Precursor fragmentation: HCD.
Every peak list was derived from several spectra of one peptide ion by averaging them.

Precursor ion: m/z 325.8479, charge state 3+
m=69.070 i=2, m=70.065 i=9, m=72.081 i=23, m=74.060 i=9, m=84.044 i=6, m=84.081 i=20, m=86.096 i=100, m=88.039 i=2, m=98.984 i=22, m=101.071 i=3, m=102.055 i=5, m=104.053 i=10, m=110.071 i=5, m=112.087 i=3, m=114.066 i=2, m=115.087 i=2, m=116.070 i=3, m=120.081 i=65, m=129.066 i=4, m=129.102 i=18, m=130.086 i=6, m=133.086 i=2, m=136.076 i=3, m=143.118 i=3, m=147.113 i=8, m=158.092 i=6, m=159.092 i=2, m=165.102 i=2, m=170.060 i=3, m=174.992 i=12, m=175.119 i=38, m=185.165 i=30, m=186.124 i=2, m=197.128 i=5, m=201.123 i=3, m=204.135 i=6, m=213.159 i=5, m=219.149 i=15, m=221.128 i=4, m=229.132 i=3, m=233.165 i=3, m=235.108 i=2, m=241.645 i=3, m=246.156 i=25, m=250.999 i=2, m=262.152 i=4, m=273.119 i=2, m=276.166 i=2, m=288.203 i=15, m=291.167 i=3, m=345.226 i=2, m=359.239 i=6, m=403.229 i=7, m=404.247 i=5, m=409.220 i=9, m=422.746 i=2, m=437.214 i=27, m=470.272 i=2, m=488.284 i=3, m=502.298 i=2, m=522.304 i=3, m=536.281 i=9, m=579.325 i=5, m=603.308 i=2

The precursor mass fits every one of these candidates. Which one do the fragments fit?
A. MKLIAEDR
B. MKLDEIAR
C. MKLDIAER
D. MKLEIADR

B fits best.

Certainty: 99%
Marked peaks:
y1 +R	175.12
y2 +A	246.16
y3 +I	359.24
y4 +E	488.28
y5 +D	603.31
y7^2 +KL	422.75
y1-NH3	158.09
y2-NH3	229.13
y4-H2O	470.27
Imm-E-H2O	84.04
Imm-K-NH3	84.08
Imm-L/I	86.10
Imm-D	88.04
Imm-E	102.06
Imm-M	104.05
Imm-R-NH3	112.09